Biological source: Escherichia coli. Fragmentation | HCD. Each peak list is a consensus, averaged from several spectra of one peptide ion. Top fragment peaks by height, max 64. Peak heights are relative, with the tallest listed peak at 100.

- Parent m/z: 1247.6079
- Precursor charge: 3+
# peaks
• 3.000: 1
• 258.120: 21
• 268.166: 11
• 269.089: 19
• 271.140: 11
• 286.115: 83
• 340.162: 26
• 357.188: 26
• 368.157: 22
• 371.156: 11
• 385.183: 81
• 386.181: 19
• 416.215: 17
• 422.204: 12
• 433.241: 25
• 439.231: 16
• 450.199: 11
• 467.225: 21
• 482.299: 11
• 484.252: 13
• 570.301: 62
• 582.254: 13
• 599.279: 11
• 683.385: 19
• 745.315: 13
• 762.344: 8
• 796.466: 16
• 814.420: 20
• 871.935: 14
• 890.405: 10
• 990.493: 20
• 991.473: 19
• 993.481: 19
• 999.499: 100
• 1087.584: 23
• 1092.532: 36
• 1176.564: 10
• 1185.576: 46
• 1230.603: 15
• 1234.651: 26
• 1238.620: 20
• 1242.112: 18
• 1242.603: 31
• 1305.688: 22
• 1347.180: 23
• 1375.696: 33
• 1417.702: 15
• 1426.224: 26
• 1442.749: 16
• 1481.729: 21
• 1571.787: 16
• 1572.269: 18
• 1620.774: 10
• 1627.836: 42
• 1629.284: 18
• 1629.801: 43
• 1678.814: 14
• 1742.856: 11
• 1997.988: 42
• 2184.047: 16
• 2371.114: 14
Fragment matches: 433.241 y4 | 570.301 y5 +H | 683.385 y6 +I | 796.466 y7 +L | 1087.584 y9 +YQ | 1234.651 y10 +F | 1305.688 y11 +A | 1442.749 y12 +H | 1627.836 y14 +GQ | 814.420 y14++ | 1742.856 y15 +N(deam) | 871.935 y15++ | 1997.988 y18 +PGT | 999.499 y18++ | 2184.047 y20 +GE | 1092.532 y20++ | 1185.576 y21++ +W | 1242.112 y22++ +I | 1347.180 y24++ +PI | 1375.696 y25++ +G | 1426.224 y26++ +T | 1571.787 y28++ +YQ | 1629.284 y29++ +D | 1678.814 y30++ +V | 286.115 b3 +NGN | 385.183 b4 +V | 484.252 b5 +V | 599.279 b6 +D | 762.344 b7 +Y | 890.405 b8 +Q | 416.215 y4-NH3 | 990.493 y18-H2O++ | 1176.564 y21-H2O++ | 1417.702 y26-NH3++ | 1481.729 y27-NH3++ | 1620.774 y29-NH3++ | 269.089 b3-NH3 | 368.157 b4-NH3 | 467.225 b5-NH3 | 582.254 b6-NH3 | 745.315 b7-NH3 | 258.120 a3 | 357.188 a4 | 268.166 internal GPI | 271.140 internal GNV | 371.156 internal PGTN(deam) | 450.199 internal YQTG | 386.181 b4 isotope | 1242.603 y22++ isotope | 1572.269 y28++ isotope | 1629.801 y29++ isotope
Sequence: NGNVVDYQTGPIIWGEPGTN(deam)GQHAFYQLIHQGTK
ID confidence: near certain, 99%
Monoisotopic mass: 3739.8019 Da; From protein: Glucose-6-phosphate isomerase (pgi, P0A6T1); Protein positions: 364-397; Stretches of unproven order: N1-N3, P11-I12, G15-E16, P17-T19, G21-Q22, Y26-Q27, Q31-K34